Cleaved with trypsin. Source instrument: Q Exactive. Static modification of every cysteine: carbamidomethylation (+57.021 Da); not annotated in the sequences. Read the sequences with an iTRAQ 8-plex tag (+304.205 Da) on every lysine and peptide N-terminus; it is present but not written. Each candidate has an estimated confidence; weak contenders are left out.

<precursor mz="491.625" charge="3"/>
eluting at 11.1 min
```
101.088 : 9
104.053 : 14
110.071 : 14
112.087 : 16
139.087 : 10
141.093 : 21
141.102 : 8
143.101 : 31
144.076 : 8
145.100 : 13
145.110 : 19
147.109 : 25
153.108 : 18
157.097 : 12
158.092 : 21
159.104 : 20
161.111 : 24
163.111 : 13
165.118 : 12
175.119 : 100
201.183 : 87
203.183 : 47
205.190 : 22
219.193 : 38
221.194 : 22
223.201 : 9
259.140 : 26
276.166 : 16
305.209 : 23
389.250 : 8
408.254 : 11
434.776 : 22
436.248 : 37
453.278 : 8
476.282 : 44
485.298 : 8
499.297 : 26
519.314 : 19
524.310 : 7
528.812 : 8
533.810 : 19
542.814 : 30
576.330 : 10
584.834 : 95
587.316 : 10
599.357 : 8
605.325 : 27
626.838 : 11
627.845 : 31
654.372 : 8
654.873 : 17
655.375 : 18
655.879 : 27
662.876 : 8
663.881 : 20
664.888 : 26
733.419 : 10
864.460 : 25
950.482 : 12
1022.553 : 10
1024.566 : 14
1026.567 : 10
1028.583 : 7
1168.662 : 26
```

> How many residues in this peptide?
Number of residues: 7.

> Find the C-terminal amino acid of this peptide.
R = arginine.

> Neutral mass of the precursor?
Taking the proton mass 1.00728 off the m/z and then multiplying by 3 gives 1471.853 Da.

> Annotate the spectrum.
104.05 M immonium; 112.09 R-NH3 immonium; 158.09 y1-NH3; 175.12 y1; 259.14 y2-NH3; 276.17 y2; 305.21 cleaved tag; 389.25 y3; 408.25 a1; 434.78 b2 2+; 436.25 b1; 476.28 y4; 499.30 b3 2+; 519.31 y6 2+; 533.81 b4-H2O 2+; 542.81 b4 2+; 587.32 y5-H2O; 599.36 b5 2+; 605.33 y5

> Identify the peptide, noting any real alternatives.
MKESITR
Confidence: 99%

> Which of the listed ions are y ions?
y1, y2, y3, y4, y5 and y6.